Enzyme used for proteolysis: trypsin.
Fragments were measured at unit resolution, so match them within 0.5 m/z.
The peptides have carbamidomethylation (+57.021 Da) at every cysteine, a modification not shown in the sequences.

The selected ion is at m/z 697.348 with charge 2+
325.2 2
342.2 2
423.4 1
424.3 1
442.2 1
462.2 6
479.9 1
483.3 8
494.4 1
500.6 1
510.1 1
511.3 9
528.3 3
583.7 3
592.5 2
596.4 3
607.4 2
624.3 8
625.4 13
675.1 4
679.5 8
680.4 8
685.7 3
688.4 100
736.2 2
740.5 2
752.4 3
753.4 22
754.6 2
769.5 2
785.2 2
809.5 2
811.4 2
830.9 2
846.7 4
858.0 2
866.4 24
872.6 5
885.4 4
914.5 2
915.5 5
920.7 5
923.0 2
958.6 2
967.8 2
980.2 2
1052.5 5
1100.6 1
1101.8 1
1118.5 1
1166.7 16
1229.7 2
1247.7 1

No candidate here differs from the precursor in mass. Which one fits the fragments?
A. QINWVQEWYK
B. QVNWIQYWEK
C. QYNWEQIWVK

Pick B, QVNWIQYWEK. b and y ions matched: 4 for A, 12 for B and 3 for C.

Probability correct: 99%
Peak labels: y3 462.2 | b4-NH3 511.3 | b4 528.3 | y8^2+ 583.7 | b5-NH3 624.3 | y4 625.4 | prec-H2O^2+ 688.4 | b6-NH3 752.4 | y5 753.4 | y5 13C 754.6 | b6 769.5 | y6 866.4 | b7-H2O 914.5 | b7-NH3 915.5 | y7 1052.5 | b8 1118.5 | y8 1166.7 | b9-H2O 1229.7